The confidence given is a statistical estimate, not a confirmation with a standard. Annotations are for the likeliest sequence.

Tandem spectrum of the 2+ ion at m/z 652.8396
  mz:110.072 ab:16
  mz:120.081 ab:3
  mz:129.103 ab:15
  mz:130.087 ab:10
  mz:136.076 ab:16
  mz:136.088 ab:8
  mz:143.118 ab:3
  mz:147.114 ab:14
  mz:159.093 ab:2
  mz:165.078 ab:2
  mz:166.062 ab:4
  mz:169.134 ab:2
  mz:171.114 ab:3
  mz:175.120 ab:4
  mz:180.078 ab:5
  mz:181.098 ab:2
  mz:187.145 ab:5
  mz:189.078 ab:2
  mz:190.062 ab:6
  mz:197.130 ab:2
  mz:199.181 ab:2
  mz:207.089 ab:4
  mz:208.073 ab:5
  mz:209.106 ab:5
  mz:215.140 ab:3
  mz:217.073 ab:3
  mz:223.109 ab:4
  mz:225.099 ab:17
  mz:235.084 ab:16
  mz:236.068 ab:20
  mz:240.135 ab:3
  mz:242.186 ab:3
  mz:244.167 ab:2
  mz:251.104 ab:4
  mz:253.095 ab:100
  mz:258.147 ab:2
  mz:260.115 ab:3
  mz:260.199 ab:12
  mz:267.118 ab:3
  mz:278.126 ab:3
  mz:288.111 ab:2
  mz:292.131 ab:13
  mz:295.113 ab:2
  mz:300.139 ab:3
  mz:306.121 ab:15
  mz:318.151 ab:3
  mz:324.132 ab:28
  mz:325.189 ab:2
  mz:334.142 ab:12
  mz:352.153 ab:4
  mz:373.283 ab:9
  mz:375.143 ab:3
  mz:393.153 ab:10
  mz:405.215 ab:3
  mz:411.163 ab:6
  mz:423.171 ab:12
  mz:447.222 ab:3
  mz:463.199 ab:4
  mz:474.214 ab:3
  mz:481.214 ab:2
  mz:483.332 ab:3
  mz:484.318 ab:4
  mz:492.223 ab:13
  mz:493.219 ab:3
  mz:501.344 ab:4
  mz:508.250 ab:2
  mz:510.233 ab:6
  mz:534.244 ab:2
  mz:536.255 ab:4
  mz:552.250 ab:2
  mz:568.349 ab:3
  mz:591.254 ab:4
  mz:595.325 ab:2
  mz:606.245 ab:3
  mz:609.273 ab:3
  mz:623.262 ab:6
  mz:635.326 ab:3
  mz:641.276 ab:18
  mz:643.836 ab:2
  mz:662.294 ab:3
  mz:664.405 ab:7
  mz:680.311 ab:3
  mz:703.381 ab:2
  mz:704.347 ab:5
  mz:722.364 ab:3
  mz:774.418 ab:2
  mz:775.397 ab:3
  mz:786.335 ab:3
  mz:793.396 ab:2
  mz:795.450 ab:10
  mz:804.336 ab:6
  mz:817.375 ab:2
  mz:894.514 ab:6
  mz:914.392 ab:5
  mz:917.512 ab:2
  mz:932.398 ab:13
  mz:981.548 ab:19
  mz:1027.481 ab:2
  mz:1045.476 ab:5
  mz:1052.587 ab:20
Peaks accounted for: y1 147.114; y2 260.199; y3 373.283; y4 501.344; y5 664.405; y6 795.450; y7 894.514; y8 981.548; y9 1052.587; y10++ 595.325; b2 253.095; b3 324.132; b4 411.163; b5 510.233; b6 641.276; b7 804.336; b8 932.398; b9 1045.476; y1-H2O 129.103; y1-NH3 130.087; y2-H2O 242.186; y4-H2O 483.332; y4-NH3 484.318; b2-H2O 235.084; b3-H2O 306.121; b4-H2O 393.153; b5-H2O 492.223; b6-H2O 623.262; b7-H2O 786.335; b8-H2O 914.392; b9-H2O 1027.481; a2 225.099; precursor-H2O++ 643.836; HA internal 209.106; ASV-H2O internal 240.135; ASV internal 258.147; MY-CO internal 267.118; YQ internal 292.131; MY internal 295.113; SVM-H2O internal 300.139; SVM internal 318.151; YQI internal 405.215; MYQ internal 423.171; SVMY internal 481.214; MYQI internal 536.255; imm. H 110.072; imm. Y 136.076
Peptide call: DHASVMYQILK, probability 99%
Theoretical neutral mass: 1303.6595 Da; Matched intensity: 72%; Bonds covered: 10 of 10; Protein's organism: Homo sapiens; Observed mass: 1303.665 Da

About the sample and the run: Sampled organism(s): Homo sapiens. Method used for fragmentation: HCD.